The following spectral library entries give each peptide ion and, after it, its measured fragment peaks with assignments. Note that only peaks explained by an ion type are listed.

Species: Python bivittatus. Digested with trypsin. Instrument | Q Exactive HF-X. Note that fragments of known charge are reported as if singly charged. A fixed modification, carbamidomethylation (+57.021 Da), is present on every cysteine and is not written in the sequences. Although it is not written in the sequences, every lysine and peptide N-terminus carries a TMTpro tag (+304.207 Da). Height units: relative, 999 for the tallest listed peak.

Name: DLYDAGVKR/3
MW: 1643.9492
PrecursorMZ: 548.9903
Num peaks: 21
112.087 38 immonium R-NH3
136.076 140 immonium Y
158.092 48 y1-NH3
175.119 347 y1
305.214 112 whole tag
420.241 279 b1
533.326 195 b2
590.395 96 y2-NH3
696.389 84 b3
746.483 34 y4-NH3
763.511 49 y4
811.417 457 b4
817.521 52 y5-NH3
834.548 999 y5
882.454 31 b5
939.468 94 b6
949.575 55 y6
1038.541 34 b7
1112.640 68 y7
1225.722 269 y8
1644.957 726 precursor
Conf.: 0.99

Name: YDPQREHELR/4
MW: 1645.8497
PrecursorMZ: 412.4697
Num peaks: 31
110.072 119 immonium H
112.087 28 immonium R-NH3
136.076 354 immonium Y
158.092 56 y1-NH3
175.119 228 y1
226.119 32 int PQ
267.109 22 int EH
271.176 31 y2-NH3
288.203 390 y2
305.214 281 whole tag
382.222 22 int PQR
399.234 31 y3-H2O
417.246 160 y3
440.283 133 a1
468.278 324 b1
475.252 62 y7-H2O++
511.263 31 int PQRE
554.305 121 y4
583.305 388 b2
648.321 77 int PQREH
665.336 44 y5-H2O
683.347 57 y5
777.364 150 int PQREHE
822.421 47 y6-NH3
839.448 113 y6
950.479 136 y7-NH3
967.506 396 y7
1047.533 145 y8-NH3
1064.559 999 y8
1093.560 20 b6
1179.587 38 y9
Conf.: 0.99

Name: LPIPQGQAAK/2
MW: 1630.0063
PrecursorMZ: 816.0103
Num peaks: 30
183.149 35 int PI-CO
211.144 22 int PI
226.119 79 int PQ
283.140 26 int PQG
305.214 258 whole tag
390.303 347 a1
411.199 60 int PQGQ
418.298 983 b1
451.320 255 y1
482.236 33 int PQGQA
515.351 124 b2
522.357 173 y2
553.273 35 int PQGQAA
593.394 161 y3
600.441 150 a3
621.335 14 int PIPQGQ
628.435 362 b3
704.426 17 y4-NH3
721.453 42 y4
778.474 203 y5
853.547 24 b5
889.507 17 y6-NH3
906.533 35 y6
986.559 66 y7-NH3
1003.585 999 y7
1038.625 21 b7
1109.663 18 b8
1116.670 35 y8
1180.702 16 b9
1213.722 312 y9
Conf.: 0.99